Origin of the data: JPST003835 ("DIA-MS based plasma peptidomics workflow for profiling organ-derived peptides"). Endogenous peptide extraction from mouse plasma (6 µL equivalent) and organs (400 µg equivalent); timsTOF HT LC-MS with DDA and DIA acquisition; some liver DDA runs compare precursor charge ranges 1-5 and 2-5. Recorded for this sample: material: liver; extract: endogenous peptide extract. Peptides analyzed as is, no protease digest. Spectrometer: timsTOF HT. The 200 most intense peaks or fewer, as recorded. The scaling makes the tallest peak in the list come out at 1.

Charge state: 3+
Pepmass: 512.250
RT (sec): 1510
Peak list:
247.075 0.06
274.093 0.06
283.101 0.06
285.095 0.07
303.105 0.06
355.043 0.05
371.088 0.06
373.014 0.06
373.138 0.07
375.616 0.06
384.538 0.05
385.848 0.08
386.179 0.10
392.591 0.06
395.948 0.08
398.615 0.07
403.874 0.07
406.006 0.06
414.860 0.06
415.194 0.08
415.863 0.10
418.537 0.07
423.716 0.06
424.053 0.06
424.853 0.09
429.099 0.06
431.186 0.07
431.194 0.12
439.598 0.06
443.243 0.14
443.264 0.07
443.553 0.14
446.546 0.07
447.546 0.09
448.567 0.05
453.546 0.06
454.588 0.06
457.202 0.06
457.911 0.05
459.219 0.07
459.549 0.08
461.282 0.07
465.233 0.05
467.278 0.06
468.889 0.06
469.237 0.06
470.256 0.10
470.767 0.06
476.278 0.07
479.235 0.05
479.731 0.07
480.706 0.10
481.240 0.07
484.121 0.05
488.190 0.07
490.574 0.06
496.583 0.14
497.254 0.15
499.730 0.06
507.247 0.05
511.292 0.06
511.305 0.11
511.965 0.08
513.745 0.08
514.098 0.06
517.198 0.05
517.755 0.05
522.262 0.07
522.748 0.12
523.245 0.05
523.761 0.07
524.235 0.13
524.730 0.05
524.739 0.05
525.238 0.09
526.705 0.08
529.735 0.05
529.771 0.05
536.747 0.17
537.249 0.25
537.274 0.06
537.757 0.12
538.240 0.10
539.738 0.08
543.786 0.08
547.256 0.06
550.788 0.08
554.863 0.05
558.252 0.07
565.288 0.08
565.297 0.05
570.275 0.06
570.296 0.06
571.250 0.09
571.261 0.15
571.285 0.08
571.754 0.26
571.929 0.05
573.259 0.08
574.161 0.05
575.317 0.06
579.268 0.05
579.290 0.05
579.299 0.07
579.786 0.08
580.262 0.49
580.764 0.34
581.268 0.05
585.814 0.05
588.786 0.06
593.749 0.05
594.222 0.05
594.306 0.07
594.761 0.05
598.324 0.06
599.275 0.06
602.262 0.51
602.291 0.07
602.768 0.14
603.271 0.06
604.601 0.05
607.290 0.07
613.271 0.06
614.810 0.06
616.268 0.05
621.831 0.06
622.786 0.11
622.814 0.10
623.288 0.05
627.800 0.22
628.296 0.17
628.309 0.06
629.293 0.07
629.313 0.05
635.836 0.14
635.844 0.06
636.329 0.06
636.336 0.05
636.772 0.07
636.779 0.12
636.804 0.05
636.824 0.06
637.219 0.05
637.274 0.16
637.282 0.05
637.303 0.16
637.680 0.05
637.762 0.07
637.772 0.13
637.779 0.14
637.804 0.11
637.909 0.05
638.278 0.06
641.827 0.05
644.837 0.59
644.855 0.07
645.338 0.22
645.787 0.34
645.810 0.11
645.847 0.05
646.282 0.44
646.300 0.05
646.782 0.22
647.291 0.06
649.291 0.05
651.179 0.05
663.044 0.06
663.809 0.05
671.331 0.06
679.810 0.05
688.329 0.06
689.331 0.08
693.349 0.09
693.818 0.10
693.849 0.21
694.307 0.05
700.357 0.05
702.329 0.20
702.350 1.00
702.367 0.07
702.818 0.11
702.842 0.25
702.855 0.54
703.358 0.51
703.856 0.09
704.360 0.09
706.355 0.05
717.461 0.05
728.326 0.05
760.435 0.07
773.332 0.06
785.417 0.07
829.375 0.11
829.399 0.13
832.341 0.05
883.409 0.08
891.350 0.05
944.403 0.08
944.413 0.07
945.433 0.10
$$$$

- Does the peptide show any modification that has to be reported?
  None.

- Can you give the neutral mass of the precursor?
  Take the m/z, subtract 1.00728, multiply what remains by 3, and you get 1533.728 Da.

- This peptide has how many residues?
  The peptide is 13 residues long.

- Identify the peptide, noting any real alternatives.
  - MDTTFRDAHQSLL: almost certain

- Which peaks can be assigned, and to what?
  - 247.075: b2
- 443.243: y4-NH3
- 470.256: y8 2+
- 538.240: b9 2+
- 543.786: y9 2+
- 593.749: b10-NH3 2+
- 594.306: y10 2+
- 602.262: b10 2+
- 602.768: b10 2+ M+1
- 603.271: b10 2+ M+2
- 635.836: y11-H2O 2+
- 636.329: y11-NH3 2+
- 636.336: y11-H2O 2+ M+1
- 636.772: b11-H2O 2+
- 637.274: b11-NH3 2+
- 644.837: y11 2+
- 645.338: y11 2+ M+1
- 645.787: b11 2+
- 646.282: b11 2+ M+1
- 646.782: b11 2+ M+2
- 693.349: y12-H2O 2+
- 693.818: b12-NH3 2+
- 693.849: y12-NH3 2+
- 702.329: b12 2+
- 702.350: y12 2+

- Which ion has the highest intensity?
  The peak at m/z 702.350 is assigned to y12 2+, which represents the last 12 residues (DTTFRDAHQSLL), charge 2+.

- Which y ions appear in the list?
  y8, y9, y10, y11 and y12.